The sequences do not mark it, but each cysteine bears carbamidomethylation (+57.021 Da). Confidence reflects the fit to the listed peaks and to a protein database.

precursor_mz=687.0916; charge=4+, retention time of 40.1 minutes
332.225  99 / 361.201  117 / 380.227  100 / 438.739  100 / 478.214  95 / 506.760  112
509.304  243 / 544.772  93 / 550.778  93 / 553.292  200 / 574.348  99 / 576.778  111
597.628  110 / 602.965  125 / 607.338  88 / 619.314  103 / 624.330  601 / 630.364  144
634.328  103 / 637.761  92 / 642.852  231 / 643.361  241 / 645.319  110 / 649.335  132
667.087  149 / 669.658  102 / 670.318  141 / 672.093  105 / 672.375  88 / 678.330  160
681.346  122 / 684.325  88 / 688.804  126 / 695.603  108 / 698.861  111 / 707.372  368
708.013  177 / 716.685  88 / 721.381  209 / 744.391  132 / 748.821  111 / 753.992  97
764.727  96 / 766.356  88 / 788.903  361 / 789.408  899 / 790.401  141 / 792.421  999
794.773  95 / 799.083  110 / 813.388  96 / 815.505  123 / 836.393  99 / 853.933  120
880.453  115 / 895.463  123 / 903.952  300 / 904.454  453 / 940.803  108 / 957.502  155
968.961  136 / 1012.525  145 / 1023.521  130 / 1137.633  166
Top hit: APLNLDPAM(+15.99)TEYEFANHIQELGKK
Confidence in the match: 99%
Alternative assignments: none
Modifications: oxidation on M9; Calculated monoisotopic mass: 2744.3480 Da; Mass error: -3.9 ppm; Backbone bonds with an ion: 12 of 23; Precursor neutral mass: 2744.337 Da
Peak annotations: {"y3": 332.225, "y5": 574.348, "y7": 815.505, "y10": 1137.633, "y11^2": 642.852, "y12^2": 707.372, "y13^2": 788.903, "y15^2": 903.952, "y15^3": 602.965, "y18^3": 708.013, "b5": 509.304, "b6": 624.330, "b7": 721.381, "b8": 792.421, "y11-NH3^2": 634.328, "y12-NH3^2": 698.861, "y16-NH3^2": 968.961, "PLNLD internal": 553.292, "y15^2+i": 904.454}

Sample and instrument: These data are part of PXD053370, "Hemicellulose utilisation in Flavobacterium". Sampled organism(s): Flavobacterium sp. F52. Recorded for this sample: strain: DSM2064 (UW101); material: whole cells; medium: minimal A medium with glucose. Protease used: trypsin. Acquisition was done on Orbitrap Fusion.